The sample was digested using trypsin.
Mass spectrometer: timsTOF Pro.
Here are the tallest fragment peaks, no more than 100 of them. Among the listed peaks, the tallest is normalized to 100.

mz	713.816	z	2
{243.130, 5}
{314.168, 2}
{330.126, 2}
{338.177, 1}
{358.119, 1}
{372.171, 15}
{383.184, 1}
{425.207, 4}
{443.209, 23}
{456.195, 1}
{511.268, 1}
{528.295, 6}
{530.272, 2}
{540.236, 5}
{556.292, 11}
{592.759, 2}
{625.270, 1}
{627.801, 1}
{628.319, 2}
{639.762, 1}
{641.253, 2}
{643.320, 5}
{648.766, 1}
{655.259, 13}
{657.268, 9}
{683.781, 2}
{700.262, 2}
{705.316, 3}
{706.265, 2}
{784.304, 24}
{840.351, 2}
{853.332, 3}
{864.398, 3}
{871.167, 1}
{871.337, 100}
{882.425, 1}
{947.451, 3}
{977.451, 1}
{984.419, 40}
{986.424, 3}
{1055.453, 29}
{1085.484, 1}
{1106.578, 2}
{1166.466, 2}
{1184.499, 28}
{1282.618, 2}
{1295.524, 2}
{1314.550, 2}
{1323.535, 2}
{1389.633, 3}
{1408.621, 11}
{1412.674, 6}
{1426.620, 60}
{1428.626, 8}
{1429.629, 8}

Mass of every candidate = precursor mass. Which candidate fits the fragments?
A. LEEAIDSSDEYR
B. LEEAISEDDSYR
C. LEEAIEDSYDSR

Answer: B, LEEAISEDDSYR.

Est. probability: 0.99
Peak annotations: y2 338.177; y3 425.207; y4 540.236; y5 655.259; y6 784.304; y7 871.337; y8 984.419; y9 1055.453; y10 1184.499; y10 2+ 592.759; y11 2+ 657.268; b2 243.130; b3 372.171; b4 443.209; b5 556.292; b6 643.320; y7-H2O 853.332; y10-H2O 1166.466; y11-H2O 1295.524; y11-NH3 2+ 648.766; a5 528.295; precursor-NH3 2+ 705.316; precursor 1426.620; int. EAI 314.168; int. EEA 330.126